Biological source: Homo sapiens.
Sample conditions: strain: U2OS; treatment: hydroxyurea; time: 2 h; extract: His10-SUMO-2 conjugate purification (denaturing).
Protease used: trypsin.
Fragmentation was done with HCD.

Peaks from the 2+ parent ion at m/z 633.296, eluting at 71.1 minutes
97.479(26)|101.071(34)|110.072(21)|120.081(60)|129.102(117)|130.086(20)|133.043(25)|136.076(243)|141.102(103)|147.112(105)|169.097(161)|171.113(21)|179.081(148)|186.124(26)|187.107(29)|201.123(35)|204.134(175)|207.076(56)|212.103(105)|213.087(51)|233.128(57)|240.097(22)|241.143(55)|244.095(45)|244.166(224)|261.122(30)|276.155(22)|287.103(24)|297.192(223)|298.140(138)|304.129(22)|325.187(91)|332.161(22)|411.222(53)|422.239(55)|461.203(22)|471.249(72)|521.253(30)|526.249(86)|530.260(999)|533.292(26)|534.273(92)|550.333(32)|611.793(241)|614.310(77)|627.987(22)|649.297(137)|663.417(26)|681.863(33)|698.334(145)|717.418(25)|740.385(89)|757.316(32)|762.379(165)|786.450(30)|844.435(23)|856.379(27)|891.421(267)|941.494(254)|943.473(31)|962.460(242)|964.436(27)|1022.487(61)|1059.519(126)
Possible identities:
#1 [Carbamyl]-YPAELDC[Carbamidomethyl]AVGK | 0.99
Mods: carbamylation on the N-terminus and carbamidomethylation on C7
Chemical formula: C54H84N14O19S
Theoretical neutral mass: 1264.5758 Da
Matched intensity: 59%
Bond coverage: 8 of 10
Protein's organism: Homo sapiens
Annotation: 129.102 (y(1)-H2O), 130.086 (y(1)-NH3), 133.043 (immonium C(cam)), 136.076 (immonium Y), 141.102 (int PA-CO), 147.112 (y(1)), 169.097 (int PA), 171.113 (int AV), 179.081 (a(1)), 186.124 (y(2)-H2O), 187.107 (y(2)-NH3), 204.134 (y(2)), 207.076 (b(1)), 298.140 (int PAE), 304.129 (b(2)), 411.222 (int PAEL), 521.253 (y(10)-H2O++), 526.249 (int PAELD), 530.260 (y(10)++), 534.273 (y(5)), 649.297 (y(6)), 762.379 (y(7)), 891.421 (y(8)), 962.460 (y(9)), 1059.519 (y(10))